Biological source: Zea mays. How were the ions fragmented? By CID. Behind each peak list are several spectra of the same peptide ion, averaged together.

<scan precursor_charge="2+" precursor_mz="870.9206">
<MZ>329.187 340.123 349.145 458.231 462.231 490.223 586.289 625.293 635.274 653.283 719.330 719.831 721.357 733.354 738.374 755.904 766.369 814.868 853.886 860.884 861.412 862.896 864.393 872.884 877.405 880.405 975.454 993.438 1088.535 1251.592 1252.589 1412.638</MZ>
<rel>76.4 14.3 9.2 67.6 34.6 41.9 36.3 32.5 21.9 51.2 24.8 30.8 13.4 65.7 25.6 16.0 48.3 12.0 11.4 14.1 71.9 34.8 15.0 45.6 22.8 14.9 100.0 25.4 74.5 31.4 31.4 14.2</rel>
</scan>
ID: LGDGFYINQFQEPGR, probability 0.99
Modifications: none
Share of listed intensity explained: 77%
Bond coverage: 8 of 14
Residues whose order the peaks leave open: L1-F5, P13-R15
Interpreted peaks: y3 329.187; y4 458.231; y5 586.289; y6 733.354; y7 861.412; y8 975.454; y9 1088.535; y10 1251.592; b5 490.223; b6 653.283; b7 766.369; b8 880.405; b12 1412.638; y12-NH3(2+) 719.831; b6-H2O 635.274; a5 462.231; a6 625.293; a7 738.374; y10 iso1 1252.589